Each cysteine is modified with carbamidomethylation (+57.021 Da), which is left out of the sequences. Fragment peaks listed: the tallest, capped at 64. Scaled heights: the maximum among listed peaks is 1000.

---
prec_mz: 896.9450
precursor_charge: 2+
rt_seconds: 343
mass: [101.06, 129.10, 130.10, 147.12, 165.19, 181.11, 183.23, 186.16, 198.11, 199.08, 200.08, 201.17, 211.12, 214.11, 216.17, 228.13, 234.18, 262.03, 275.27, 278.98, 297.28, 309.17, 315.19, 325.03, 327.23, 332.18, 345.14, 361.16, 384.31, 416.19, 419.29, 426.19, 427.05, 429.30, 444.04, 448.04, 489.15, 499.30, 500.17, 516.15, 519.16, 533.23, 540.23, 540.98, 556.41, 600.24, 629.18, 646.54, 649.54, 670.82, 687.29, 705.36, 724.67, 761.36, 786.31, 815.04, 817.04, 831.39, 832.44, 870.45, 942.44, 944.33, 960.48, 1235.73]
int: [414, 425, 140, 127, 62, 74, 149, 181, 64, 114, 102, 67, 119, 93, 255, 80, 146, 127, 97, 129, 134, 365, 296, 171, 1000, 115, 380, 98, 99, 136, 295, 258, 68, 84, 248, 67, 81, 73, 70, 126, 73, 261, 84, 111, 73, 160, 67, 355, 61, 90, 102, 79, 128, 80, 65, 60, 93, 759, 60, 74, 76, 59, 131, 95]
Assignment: ESQVNFQEGQLNSGKK (prob. 99%)
Mods: none; Precursor error: +0.2 ppm; Intensity explained: 53%; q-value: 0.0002; Precursor neutral mass: 1791.875 Da; Order not shown by the fragments: E1-Q3, G9-Q10
Peak assignments:
y1 147.12
y2 275.27
y3 332.18
y4 419.29
y5 533.23
y6 646.54
y8 831.39
y9 960.48
y11 1235.73
b3 345.14
b4 444.04
b6 705.36
y1-H2O 129.10
y3-NH3 315.19
y9-H2O 942.44
b2-H2O 199.08
b3-H2O 327.23
b4-H2O 426.19
b5-H2O 540.23
b6-H2O 687.29
b8-H2O 944.33
a4 or y8++ 416.19

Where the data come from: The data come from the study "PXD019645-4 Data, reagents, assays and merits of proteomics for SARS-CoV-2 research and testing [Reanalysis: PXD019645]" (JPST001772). Cell lysates digested, fractionated, analysed by LC-MS/MS on an Orbitrap Fusion Lumos. Digestion protease: trypsin. Spectrometer: Orbitrap Fusion Lumos. The fragment scans are low resolution (about ±0.5 m/z).